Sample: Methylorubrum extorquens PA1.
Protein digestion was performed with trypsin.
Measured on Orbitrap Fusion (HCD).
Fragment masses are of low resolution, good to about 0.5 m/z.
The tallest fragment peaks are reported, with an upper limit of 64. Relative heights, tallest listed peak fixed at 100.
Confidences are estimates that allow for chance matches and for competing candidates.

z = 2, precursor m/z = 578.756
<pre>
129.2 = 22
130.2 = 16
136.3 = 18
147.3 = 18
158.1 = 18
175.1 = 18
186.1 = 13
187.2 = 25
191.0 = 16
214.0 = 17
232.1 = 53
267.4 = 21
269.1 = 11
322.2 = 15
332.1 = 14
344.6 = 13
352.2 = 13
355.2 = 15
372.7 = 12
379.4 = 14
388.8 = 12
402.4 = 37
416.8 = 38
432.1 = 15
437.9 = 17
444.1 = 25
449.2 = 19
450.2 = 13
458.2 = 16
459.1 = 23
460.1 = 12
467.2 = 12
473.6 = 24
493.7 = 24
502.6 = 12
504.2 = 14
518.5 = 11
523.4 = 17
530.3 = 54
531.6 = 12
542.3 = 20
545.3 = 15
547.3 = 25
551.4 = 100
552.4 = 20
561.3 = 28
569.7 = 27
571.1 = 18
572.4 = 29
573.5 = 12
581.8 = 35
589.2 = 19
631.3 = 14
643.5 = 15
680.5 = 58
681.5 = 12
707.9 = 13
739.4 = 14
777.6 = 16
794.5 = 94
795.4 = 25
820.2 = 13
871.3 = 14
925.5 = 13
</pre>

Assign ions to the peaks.
175.1,y1 +R
551.4,y5
680.5,y6 +E
794.5,y7 +N
589.2,b6-NH3
214.0,b3-H2O or y2-H2O
232.1,y2 or b3
925.5,y8 or b9
569.7,precursor-H2O++
552.4,y5 isotope
681.5,y6 isotope
795.4,y7 isotope

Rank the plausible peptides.
SGSMNETFAGR
Estimated confidence: firm, 99%

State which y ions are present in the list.
y1, y5, y6 and y7.

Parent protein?
MxaC protein (mxaC, A0A2N9AKN3), residues 96 to 106; the same sequence is also encoded elsewhere (other genes: 1).

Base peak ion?
The peak at m/z 551.4 belongs to y5, i.e. the last 5 residues (TFAGR), charge 1+.

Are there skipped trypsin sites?
It has none.